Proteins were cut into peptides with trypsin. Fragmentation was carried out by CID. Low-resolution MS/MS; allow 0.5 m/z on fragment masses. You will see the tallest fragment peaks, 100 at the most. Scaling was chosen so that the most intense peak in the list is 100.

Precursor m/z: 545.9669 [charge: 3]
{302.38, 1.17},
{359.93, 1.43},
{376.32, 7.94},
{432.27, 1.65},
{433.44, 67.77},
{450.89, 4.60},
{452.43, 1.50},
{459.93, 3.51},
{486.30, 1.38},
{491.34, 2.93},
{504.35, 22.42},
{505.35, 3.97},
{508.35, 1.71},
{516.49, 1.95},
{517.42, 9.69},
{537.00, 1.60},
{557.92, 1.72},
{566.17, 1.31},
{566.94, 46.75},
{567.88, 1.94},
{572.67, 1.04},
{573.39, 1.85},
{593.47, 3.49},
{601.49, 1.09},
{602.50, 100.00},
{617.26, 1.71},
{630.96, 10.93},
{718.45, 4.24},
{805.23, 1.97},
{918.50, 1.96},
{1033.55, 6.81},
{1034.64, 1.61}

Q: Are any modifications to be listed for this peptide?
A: The answer is yes: a TMT 6/10/11-plex tag on the N-terminus and a TMT 6/10/11-plex tag on K11.

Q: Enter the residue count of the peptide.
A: Length: 11 residues.

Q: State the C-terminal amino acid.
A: Lysine, symbol K.

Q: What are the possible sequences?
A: [TMT6plex]-EEETSIDVAGK[TMT6plex], 99%

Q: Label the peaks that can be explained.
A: 376.32 [y1]; 433.44 [y2]; 504.35 [y3]; 505.35 [y3 M+1]; 517.42 [b7(2+)]; 566.94 [b8(2+)]; 593.47 [b9-18(2+)]; 602.50 [b9(2+)]; 630.96 [b10(2+)]; 1033.55 [b7]; 1034.64 [b7 M+1]